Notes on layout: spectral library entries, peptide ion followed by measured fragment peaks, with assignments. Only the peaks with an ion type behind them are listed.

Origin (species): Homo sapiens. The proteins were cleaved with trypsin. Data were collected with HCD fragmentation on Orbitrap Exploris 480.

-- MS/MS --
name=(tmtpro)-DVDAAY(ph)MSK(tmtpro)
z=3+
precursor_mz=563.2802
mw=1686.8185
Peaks
104.052   20 [imm(M)]
216.041   100 [imm(Y(ph))]
219.079   2 [int(MS)]
287.078   8 [int(AY(ph)-CO)]
305.214   4 [whole tag]
315.073   15 [int(AY(ph))]
386.110   4 [int(AAY(ph))]
420.240   13 [b1]
451.318   29 [y1]
519.308   10 [b2]
520.340   3 [y2-H2O]
538.350   67 [y2]
634.334   61 [b3]
651.379   3 [y3-H2O]
669.390   28 [y3]
677.376   5 [a4]
705.371   56 [b4]
748.414   7 [a5]
758.398   5 [b5-H2O]
776.408   67 [b5]
912.419   9 [y4]
1001.426   2 [b6-H2O]
1019.437   13 [b6]
Estimated probability: 99%

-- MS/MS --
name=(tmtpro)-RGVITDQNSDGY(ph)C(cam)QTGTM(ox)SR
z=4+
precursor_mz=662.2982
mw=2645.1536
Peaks
101.070   28 [imm(Q)]
136.075   21 [imm(Y)]
175.118   11 [y1]
216.041   99 [imm(Y(ph))]
262.150   17 [y2]
365.746   13 [b4++]
473.783   61 [b6++]
503.254   48 [y5-CH4SO]
537.812   43 [b7++]
567.253   69 [y5]
594.834   46 [b8++]
604.301   34 [y6-CH4SO]
638.350   13 [b9++]
650.288   13 [y6-H2O]
668.299   44 [y6]
686.858   24 [b10-H2O++]
695.862   53 [b10++]
724.372   100 [b11++]
732.358   15 [y7-CH4SO]
845.886   41 [b12++]
892.386   11 [y8-CH4SO]
925.903   12 [b13++]
939.358   15 [y8-NH3]
946.558   24 [b6]
Estimated probability: 99%

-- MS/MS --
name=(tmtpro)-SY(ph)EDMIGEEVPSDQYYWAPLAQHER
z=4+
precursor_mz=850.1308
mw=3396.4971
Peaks
101.071   6 [imm(Q)]
102.055   13 [imm(E)]
104.053   22 [imm(M)]
110.071   12 [imm(H)]
136.076   15 [imm(Y)]
157.097   5 [int(PS-CO)]
159.076   15 [int(GE-CO)]
159.092   13 [imm(W)]
175.119   9 [y1]
183.149   4 [int(PL-CO)]
185.092   3 [int(PS)]
187.071   32 [int(GE)]
211.144   3 [int(PL)]
216.042   8 [imm(Y(ph))]
241.082   7 [int(EE-H2O)]
244.093   3 [int(DQ)]
259.092   7 [int(EE)]
282.109   4 [int(PSD-H2O)]
292.129   4 [int(QY)]
298.104   4 [int(GEE-H2O)]
300.119   20 [int(PSD)]
300.155   6 [int(IGE)]
304.162   4 [y2]
305.215   4 [whole tag]
316.114   21 [int(GEE)]
392.247   7 [b1]
407.156   3 [int(DQY)]
425.730   7 [y7++]
428.178   17 [int(PSDQ)]
429.198   5 [int(IGEE)]
441.220   8 [y3]
461.249   3 [y8++]
569.279   6 [y4]
570.219   3 [int(DQYY)]
591.241   14 [int(PSDQY)]
635.276   10 [b2]
640.316   14 [y5]
753.400   5 [y6]
754.303   10 [int(PSDQYY)]
764.317   8 [b3]
833.427   8 [y7-NH3]
861.334   5 [b4-H2O]
879.345   100 [b4]
921.489   54 [y8]
930.935   21 [y15++]
982.388   9 [a5]
1010.385   72 [b5]
1095.474   7 [a6]
1107.569   47 [y9]
1123.470   20 [b6]
1270.632   29 [y10]
1309.535   5 [b8]
1433.696   10 [y11]
1434.698   12 [y11 13C]
1561.755   6 [y12]
1860.863   6 [y15]
Estimated probability: 99%